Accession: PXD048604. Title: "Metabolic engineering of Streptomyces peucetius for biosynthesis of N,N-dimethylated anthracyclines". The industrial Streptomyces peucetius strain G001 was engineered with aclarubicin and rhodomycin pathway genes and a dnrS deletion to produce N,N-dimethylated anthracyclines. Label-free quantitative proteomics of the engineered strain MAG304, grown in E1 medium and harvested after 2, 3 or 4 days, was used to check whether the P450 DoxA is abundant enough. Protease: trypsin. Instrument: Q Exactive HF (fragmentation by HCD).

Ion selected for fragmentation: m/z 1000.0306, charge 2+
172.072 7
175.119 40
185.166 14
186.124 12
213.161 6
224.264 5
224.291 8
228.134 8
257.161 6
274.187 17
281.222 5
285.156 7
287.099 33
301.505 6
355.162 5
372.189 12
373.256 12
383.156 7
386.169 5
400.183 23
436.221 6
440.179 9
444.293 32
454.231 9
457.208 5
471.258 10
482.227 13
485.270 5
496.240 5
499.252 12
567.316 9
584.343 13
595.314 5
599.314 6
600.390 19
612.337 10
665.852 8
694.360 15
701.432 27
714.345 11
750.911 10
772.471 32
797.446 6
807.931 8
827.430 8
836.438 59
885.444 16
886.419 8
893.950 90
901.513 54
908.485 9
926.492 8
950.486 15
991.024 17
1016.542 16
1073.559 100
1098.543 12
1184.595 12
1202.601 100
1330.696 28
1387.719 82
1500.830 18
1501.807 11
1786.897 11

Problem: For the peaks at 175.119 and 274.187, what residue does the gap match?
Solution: Gap 99.068: valine (V), residue mass 99.068.

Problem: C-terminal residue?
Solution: Arginine, symbol R.

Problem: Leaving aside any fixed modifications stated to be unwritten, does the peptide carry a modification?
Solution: None to report.

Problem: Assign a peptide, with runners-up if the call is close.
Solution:
1) VLDGNLGKEGDEATGVAVVR, probability 0.99

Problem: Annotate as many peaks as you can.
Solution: 175.119 = y1; 274.187 = y2; 373.256 = y3; 444.293 = y4; 600.390 = y6; 701.432 = y7; 772.471 = y8; 901.513 = y9; 1016.542 = y10; 1073.559 = y11; 1202.601 = y12; 1330.696 = y13; 665.852 = y13++; 1387.719 = y14; 694.360 = y14++; 750.911 = y15++; 807.931 = y16++; 836.438 = y17++; 1786.897 = y18; 893.950 = y18++; 950.486 = y19++; 213.161 = b2; 499.252 = b5; 612.337 = b6; 797.446 = b8; 926.492 = b9; 1098.543 = b11; 257.161 = y2-NH3; 1184.595 = y12-H2O; 827.430 = y17-H2O++; 885.444 = y18-NH3++; 482.227 = b5-NH3; 595.314 = b6-NH3; 908.485 = b9-H2O; 185.166 = a2; 471.258 = a5; 584.343 = a6; 991.024 = parent-H2O++; 172.072 = int. GN; 186.124 = int. GK; 228.134 = int. NL; 285.156 = int. GNL; 287.099 = int. DGN; 372.189 = int. GKEG; 400.183 = int. LDGN

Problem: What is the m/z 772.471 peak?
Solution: m/z: 772.471 | Ion: y8 | Description: the last 8 residues (ATGVAVVR), charge 1+